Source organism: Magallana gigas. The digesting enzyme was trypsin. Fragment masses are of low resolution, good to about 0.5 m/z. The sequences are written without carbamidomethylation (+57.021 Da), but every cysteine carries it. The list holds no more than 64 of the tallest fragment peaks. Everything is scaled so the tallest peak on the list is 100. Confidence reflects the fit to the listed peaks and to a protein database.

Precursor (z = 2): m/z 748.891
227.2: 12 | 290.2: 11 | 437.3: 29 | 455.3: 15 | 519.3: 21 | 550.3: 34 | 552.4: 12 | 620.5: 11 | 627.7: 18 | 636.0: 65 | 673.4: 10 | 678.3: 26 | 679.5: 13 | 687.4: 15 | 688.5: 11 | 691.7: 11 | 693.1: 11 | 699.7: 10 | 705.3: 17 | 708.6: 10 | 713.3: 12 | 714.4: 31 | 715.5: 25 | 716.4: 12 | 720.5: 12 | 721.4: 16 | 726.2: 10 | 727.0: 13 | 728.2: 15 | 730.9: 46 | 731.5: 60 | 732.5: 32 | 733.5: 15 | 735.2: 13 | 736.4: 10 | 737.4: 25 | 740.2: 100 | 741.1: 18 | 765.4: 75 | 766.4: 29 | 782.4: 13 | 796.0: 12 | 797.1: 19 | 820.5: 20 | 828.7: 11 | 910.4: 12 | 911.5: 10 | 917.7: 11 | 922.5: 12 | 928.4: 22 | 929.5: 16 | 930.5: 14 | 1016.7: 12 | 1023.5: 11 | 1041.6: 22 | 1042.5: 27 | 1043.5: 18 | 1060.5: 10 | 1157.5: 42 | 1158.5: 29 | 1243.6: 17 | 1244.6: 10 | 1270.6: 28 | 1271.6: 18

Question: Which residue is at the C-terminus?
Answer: That is arginine (R).

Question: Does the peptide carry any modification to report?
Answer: None.

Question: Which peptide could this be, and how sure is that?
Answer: LLIDNYSQLFDR [high]

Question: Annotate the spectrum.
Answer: b2+ at 227.2, y2+ at 290.2, b4-H2O+ or y3+ at 437.3, b4+ at 455.3, y4+ at 550.3, b5-NH3+ at 552.4, y10++ at 636.0, y5+ at 678.3, y5+ M+1 at 679.5, b6-H2O+ at 714.4, prec-H2O++ at 740.2, y6+ at 765.4, y6+ M+1 at 766.4, y7-H2O+ at 910.4, y7+ at 928.4, y8+ at 1042.5, b9+ at 1060.5, y9+ at 1157.5, y9+ M+1 at 1158.5, y10+ at 1270.6, y10+ M+1 at 1271.6

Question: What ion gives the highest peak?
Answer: The ion prec-H2O++ accounts for m/z 740.2: the whole peptide after loss of water.

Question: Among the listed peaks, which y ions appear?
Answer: y2, y4, y5, y6, y7, y8, y9 and y10.